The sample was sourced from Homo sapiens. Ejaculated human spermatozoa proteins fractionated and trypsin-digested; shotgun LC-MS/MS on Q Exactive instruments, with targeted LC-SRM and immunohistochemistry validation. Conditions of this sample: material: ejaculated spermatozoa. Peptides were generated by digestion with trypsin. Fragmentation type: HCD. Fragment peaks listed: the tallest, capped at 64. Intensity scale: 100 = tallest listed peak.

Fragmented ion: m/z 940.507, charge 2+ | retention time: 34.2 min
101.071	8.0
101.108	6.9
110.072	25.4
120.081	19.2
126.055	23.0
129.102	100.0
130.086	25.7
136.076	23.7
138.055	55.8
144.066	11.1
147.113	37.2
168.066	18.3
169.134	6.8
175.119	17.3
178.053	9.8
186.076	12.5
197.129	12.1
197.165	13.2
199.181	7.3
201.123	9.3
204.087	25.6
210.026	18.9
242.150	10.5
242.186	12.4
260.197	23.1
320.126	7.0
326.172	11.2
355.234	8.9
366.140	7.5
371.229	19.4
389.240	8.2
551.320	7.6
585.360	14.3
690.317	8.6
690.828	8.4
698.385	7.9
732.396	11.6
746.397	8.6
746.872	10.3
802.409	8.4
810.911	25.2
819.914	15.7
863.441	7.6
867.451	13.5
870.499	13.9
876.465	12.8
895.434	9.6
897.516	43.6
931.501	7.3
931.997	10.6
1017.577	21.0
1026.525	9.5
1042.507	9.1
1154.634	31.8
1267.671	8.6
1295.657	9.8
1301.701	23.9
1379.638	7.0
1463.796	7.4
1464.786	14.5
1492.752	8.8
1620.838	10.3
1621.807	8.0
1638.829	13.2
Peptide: KLSSYFHFREPVELK - 99%
Modified residues: none; Matched intensity: 60%; Protein match: Radial spoke head protein 9 homolog (RSPH9, Q9H1X1); Residues: 183-197; Organism: Homo sapiens
Peak labels:
- y1-H2O, 129.102
- y1, 147.113
- y9, 1154.634
- y1-NH3, 130.086
- imm. H, 110.072
- b13²⁺, 810.911
- y10, 1301.701
- imm. Y, 136.076
- y2, 260.197
- y8, 1017.577
- y3-H2O, 371.229
- imm. F, 120.081
- y13²⁺, 819.914
- y11, 1464.786
- y5, 585.360
- y7, 870.499
- b14²⁺, 867.451
- y13, 1638.829
- y14²⁺, 876.465
- b2, 242.186
- int. PV, 197.129
- int. EPV, 326.172
- prec-NH3²⁺, 931.997
- b13, 1620.838
- b10, 1295.657
- int. LS, 201.123
- b12²⁺, 746.397
- b13-NH3²⁺, 802.409
- y3, 389.240
- y13-NH3, 1621.807
- b7, 863.441
- prec-H2O²⁺, 931.501
- a1, 101.108
- int. PV-CO, 169.134